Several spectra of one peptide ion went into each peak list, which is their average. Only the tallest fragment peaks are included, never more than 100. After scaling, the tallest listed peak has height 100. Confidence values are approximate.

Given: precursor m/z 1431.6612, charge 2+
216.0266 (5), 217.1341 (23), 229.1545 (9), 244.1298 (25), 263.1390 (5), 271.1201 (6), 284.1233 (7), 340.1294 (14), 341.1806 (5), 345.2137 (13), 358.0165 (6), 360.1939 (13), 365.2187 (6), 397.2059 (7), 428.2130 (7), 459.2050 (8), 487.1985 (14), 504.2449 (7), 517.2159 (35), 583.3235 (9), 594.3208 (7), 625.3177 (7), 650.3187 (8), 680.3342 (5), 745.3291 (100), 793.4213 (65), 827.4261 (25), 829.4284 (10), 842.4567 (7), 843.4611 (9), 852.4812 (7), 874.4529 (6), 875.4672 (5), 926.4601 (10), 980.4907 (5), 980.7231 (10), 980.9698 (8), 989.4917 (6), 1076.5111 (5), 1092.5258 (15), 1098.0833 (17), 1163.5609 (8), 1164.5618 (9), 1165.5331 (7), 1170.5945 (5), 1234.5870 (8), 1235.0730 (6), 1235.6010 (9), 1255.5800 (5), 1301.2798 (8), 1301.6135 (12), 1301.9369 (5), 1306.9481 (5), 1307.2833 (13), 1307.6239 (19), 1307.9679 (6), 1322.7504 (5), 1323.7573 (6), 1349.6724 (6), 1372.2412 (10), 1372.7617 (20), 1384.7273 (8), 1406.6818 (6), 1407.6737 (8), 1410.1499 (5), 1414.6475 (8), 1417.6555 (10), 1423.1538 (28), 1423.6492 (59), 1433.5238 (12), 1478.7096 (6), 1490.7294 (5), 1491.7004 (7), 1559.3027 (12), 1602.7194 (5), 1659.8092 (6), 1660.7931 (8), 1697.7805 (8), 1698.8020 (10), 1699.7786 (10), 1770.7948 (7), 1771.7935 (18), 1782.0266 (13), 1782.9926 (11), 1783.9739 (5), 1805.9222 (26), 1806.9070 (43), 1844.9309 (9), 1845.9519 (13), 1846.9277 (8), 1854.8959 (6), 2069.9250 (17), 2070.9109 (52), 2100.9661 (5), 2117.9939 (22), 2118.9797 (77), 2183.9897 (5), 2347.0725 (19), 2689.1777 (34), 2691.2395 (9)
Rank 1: MRNDIDSWFGYAGSVAPSDIYNLDR (fairly high)
PTMs: none; Molecular formula: C126H184N34O41S; Share of listed intensity explained: 36%; Bonds covered: 10 of 24; Residues the ladder does not order: M1-D4, I5-D6, S7-W8, G10-A12, S14-V15, P17-D19, Y21-R25
Assigned peaks: 680.3342 -> y(5), 793.4213 -> y(6), 1092.5258 -> y(9), 1163.5609 -> y(10), 1349.6724 -> y(12), 1406.6818 -> y(13), 1697.7805 -> y(16), 1844.9309 -> y(17), 2117.9939 -> y(19), 517.2159 -> b(4), 745.3291 -> b(6), 1165.5331 -> b(9), 1699.7786 -> b(15), 1770.7948 -> b(16), 2069.9250 -> b(19), 2100.9661 -> y(19)-NH3, 271.1201 -> b(2)-NH3, 1164.5618 -> b(21)-H2O++, 1423.1538 -> parent-NH3++, 244.1298 -> internal GSV, 1407.6737 -> y(13) isotope, 1423.6492 -> parent-NH3++ isotope, 1698.8020 -> y(16) isotope, 1845.9519 -> y(17) isotope, 1846.9277 -> y(17) 2nd isotope

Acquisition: Species of origin: Escherichia coli. MS2 fragmentation method: HCD.